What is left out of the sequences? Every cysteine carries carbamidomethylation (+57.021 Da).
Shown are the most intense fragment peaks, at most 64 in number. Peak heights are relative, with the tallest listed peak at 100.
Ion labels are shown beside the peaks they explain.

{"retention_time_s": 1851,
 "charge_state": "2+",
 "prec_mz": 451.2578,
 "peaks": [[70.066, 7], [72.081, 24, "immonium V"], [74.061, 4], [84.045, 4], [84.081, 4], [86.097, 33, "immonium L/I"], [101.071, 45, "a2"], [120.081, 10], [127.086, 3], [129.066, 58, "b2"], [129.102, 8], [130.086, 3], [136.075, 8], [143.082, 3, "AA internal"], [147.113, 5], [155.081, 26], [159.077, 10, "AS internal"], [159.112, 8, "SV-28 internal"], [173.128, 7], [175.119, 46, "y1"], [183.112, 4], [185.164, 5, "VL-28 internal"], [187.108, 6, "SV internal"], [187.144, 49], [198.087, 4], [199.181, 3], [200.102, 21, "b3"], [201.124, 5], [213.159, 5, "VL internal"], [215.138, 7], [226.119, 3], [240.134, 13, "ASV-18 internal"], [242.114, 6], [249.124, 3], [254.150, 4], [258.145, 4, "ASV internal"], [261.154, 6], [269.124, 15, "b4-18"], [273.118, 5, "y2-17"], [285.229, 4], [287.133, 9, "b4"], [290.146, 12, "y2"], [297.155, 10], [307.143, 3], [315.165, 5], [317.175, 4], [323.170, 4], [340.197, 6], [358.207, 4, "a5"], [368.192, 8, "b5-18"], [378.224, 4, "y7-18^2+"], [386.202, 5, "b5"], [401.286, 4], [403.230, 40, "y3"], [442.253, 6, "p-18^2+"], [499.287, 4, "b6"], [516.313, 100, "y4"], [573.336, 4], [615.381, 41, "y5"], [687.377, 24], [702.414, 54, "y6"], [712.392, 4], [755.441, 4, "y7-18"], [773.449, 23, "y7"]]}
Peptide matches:
1) GAASVLLDR (prob. 0.99)
Mods: none | Molecular formula: C38H68N12O13 | Theoretical neutral mass: 900.5029 Da | Precursor error: -2.0 ppm | Backbone bonds with an ion: 7 of 8 | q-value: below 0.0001 | Organism: Sordaria macrospora

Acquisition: The sample originates from Sordaria macrospora. Sample details: strain: R19027 (wild type); genotype: wild type; genome: PRJNA391581; material: mycelium; time: 7 days; medium: BMM liquid medium; method: trypsin digestion, pH 8. Protein digestion was performed with trypsin.